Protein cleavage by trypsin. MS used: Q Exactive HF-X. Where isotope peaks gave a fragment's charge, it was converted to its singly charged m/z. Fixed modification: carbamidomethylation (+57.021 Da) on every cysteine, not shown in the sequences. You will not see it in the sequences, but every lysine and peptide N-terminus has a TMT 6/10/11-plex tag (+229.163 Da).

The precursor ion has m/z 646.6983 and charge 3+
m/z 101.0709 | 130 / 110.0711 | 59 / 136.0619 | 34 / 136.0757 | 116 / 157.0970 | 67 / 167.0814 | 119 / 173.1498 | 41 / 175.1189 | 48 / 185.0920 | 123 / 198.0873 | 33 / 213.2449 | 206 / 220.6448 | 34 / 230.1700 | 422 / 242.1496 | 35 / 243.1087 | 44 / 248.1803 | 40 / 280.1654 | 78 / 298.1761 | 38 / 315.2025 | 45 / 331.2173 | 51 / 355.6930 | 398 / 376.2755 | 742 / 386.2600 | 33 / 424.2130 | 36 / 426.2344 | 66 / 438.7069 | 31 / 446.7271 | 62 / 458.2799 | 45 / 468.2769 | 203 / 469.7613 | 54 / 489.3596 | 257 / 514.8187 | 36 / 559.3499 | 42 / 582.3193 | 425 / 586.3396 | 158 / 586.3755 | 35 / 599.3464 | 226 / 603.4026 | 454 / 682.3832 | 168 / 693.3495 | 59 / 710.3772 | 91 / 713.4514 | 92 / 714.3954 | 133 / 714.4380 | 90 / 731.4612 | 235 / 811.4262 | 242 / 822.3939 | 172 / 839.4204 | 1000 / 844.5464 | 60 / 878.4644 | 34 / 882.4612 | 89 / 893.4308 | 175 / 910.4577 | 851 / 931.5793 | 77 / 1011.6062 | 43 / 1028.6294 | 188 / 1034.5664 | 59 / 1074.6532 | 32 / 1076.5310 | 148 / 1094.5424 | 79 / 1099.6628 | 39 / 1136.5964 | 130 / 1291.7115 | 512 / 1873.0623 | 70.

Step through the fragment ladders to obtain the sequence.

A precursor at m/z 646.6983 with charge 3+ means a neutral mass of 1937.073 Da.

y ladder, read from the C-terminal end, beginning with water plus a proton (19.018):
y1 376.2755: +357.2577 = K(+229.16)
y2 489.3596: +113.0841 = L/I
y3 603.4026: +114.0430 = N
y4 731.4612: +128.0586 = Q
y5 844.5464: +113.0852 = L/I
y6 931.5793: +87.0329 = S
y7 1028.6294: +97.0501 = P
y8 1099.6628: +71.0334 = A
Subtracting the last y ion from MH+: 838.42 = a gap that this step does not resolve

The b ladder begins at 1.007 (a proton) and is read from the N-terminus:
b1 331.2173: +330.2100 = T with the terminal +229.16
b2 468.2769: +137.0596 = H
b3 582.3193: +114.0424 = N
b4 710.3772: +128.0579 = Q
b5 839.4204: +129.0432 = E
b6 910.4577: +71.0373 = A
b8 1094.5424: +184.0847 = perhaps P + S (order unknown)

So the match is THNQEAPSLQNIK, and its mass works out to 1937.074 Da. The mass differences alone cannot distinguish L from I.

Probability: 0.99
Ion assignments: 376.2755: y1; 489.3596: y2; 603.4026: y3; 731.4612: y4; 844.5464: y5; 931.5793: y6; 1028.6294: y7; 514.8187: y7^2; 1099.6628: y8; 331.2173: b1; 468.2769: b2; 582.3193: b3; 710.3772: b4; 355.6930: b4^2; 839.4204: b5; 910.4577: b6; 1094.5424: b8; 586.3755: y3-17; 713.4514: y4-18; 714.4380: y4-17; 1011.6062: y7-17; 693.3495: b4-17; 822.3939: b5-17; 893.4308: b6-17; 446.7271: b6-18^2; 1076.5310: b8-18; 682.3832: a4; 811.4262: a5; 882.4612: a6; 157.0970: internal PS-28; 167.0814: internal PS-18; 185.0920: internal PS; 242.1496: internal LQ; 243.1087: internal NQ; 280.1654: internal PSL-18; 298.1761: internal PSL; 426.2344: internal PSLQ; 101.0709: immonium Q; 110.0711: immonium H; 230.1700: tag ion